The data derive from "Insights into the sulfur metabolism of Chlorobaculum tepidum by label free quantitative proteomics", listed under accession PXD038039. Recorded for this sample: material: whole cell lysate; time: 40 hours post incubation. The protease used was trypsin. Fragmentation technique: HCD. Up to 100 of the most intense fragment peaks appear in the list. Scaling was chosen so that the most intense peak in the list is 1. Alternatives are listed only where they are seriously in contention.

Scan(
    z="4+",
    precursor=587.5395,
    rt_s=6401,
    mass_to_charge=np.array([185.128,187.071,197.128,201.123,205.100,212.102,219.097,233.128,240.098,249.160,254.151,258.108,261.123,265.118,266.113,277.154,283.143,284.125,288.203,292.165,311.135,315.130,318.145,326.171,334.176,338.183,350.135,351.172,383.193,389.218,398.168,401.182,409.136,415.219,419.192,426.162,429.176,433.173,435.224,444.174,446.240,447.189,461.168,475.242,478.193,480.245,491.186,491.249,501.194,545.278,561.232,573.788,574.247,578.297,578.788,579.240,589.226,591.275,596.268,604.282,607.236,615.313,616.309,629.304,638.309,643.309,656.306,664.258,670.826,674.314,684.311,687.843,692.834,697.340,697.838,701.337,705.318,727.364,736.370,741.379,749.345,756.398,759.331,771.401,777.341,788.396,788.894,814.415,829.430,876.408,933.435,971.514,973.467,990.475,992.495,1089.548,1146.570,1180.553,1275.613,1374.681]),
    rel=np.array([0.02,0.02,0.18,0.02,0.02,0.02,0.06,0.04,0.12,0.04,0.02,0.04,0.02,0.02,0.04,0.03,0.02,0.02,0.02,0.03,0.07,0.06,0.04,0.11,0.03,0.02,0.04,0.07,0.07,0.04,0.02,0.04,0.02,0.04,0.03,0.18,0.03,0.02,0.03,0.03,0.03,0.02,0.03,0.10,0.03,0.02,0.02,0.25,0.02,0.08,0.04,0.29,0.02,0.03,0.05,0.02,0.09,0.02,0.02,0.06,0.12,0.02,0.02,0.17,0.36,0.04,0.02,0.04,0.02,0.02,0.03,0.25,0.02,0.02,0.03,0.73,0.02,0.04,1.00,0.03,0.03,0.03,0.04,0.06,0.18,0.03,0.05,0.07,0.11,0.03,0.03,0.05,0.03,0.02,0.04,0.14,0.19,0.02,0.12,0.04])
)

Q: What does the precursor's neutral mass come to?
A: Taking the proton mass 1.00728 off the m/z and then multiplying by 4 gives 2346.129 Da.

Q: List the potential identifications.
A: EQADYIGVPVEGPYKPEHYR
Posterior probability: 99%

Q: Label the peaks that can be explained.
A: internal AD (187.071) | internal VP (197.128) | internal PY-CO (233.128) | b2-H2O (240.098) | internal YI-CO (249.160) | internal GVP (254.151) | b2 (258.108) | internal PY (261.123) | internal EGP-H2O (266.113) | internal YI (277.154) | internal EGP (284.125) | internal YK (292.165) | b3-H2O (311.135) | internal QAD (315.130) | internal GPY (318.145) | internal PVE (326.171) | internal YIG (334.176) | y2 (338.183) | internal ADY (350.135) | y5(2+) (351.172) | internal PVEG (383.193) | internal PYK (389.218) | y6(2+) (415.219) | b4-H2O (426.162) | b4 (444.174) | internal GPYK (446.240) | internal EGPY (447.189) | y3 (475.242) | internal QADY (478.193) | internal PVEGP (480.245) | y12(3+) (491.249) | y8(2+) (545.278) | y9(2+) (573.788) | a5 (579.240) | b5-H2O (589.226) | y4 (604.282) | b5 (607.236) | internal PYKPE (615.313) | y10-H2O(2+) (629.304) | y10(2+) (638.309) | internal PVEGPY (643.309) | y5-NH3 (684.311) | y11(2+) (687.843) | y5 (701.337) | y12-H2O(2+) (727.364) | y12(2+) (736.370) | a7 (749.345) | b7-H2O (759.331) | b7 (777.341) | y14(2+) (814.415) | y6 (829.430) | b8 (876.408) | b9 (973.467) | y7 (992.495) | y8 (1089.548) | y9 (1146.570) | y10 (1275.613) | y11 (1374.681)